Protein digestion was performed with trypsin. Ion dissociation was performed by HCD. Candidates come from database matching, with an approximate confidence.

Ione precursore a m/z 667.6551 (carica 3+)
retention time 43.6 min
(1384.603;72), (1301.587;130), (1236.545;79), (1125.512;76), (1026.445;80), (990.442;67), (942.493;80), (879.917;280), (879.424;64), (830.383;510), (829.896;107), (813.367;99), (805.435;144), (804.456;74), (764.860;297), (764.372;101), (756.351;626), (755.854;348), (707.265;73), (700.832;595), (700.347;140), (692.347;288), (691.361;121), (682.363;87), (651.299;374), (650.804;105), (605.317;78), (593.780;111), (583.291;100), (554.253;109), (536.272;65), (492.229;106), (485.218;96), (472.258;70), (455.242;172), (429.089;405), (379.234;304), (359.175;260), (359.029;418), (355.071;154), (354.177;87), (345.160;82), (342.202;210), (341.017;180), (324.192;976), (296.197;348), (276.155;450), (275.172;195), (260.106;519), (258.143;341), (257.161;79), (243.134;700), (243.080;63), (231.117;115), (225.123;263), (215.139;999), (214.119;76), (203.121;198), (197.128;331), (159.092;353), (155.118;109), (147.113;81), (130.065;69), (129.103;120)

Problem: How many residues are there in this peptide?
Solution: It contains 17 residues.

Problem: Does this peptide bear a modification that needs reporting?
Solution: Yes, the peptide carries deamidation on Q16.

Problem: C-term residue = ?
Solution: K, lysine.

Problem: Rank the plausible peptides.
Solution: ELVMQVDDEHLSLTDQ[Deamidated]K, high

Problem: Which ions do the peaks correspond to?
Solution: 129.103 is y1-H2O+, 147.113 is y1+, 203.121 is int VM-CO, 215.139 is a2+, 225.123 is b2-H2O+, 231.117 is int VM, 243.134 is b2+, 258.143 is y2-H2O+, 260.106 is int MQ, 276.155 is y2+, 324.192 is b3-H2O+, 342.202 is b3+, 359.175 is int VMQ, 472.258 is int LVMQ, 492.229 is y4+, 536.272 is y9++, 583.291 is b5-H2O+, 593.780 is y10++, 605.317 is y5+, 651.299 is y11++, 682.363 is b6-H2O+, 692.347 is y6+, 700.832 is y12++, 755.854 is y13-H2O++, 756.351 is y13-NH3++, 764.860 is y13++, 805.435 is y7+, 830.383 is y14++, 879.917 is y15++, 942.493 is y8+, 1301.587 is y11+